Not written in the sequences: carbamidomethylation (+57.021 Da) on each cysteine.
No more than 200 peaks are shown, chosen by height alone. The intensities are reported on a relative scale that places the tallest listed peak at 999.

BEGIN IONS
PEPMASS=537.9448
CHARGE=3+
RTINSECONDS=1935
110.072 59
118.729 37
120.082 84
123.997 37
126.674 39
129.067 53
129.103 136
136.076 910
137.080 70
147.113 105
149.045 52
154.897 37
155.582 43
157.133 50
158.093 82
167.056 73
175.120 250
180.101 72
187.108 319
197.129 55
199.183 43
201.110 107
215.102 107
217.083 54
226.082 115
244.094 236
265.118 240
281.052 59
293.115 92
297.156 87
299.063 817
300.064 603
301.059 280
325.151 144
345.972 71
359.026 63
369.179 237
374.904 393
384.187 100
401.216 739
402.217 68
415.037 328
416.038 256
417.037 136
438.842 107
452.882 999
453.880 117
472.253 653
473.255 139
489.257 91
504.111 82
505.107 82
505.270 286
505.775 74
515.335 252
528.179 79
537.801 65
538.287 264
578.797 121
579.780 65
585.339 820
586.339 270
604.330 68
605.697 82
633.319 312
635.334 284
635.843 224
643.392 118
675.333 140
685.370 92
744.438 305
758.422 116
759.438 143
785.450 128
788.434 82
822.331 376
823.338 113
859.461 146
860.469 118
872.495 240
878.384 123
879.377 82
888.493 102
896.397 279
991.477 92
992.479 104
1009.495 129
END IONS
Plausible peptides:
- ENVLM(+15.99)HSSILAPER | 0.99
Mods: oxidation on M5; Molecular formula: C68H114N20O23S; Precursor mass error: +2.4 ppm; Matched intensity: 32%; Bonds covered: 10 of 13; Protein match: Uncharacterized protein C3orf62 (C3orf62, Q6ZUJ4); Position in protein: 118-131; Observed mass: 1610.813 Da; Stretches of unproven order: E1-N2, S8-I9, P12-E13
Labelled peaks: y5 585.339 | y3 401.216 | y4 472.253 | y9^2+ 505.270 | y11^2+ 635.334 | b8-18 896.397 | y5 isotope 586.339 | y1 175.120 | y8 872.495 | b2 244.094 | b3-18 325.151 | y4 isotope 473.255 | b9-18 1009.495 | y7 785.450 | y10^2+ 578.797 | b2-18 226.082 | y3^2+ 201.110 | y3-17 384.187 | y1-17 158.093 | y9^2+ isotope 505.775 | y3 isotope 402.217 | H immonium 110.072

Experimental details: Organism: Homo sapiens. The digestion used trypsin. The technique used to fragment the peptides was HCD.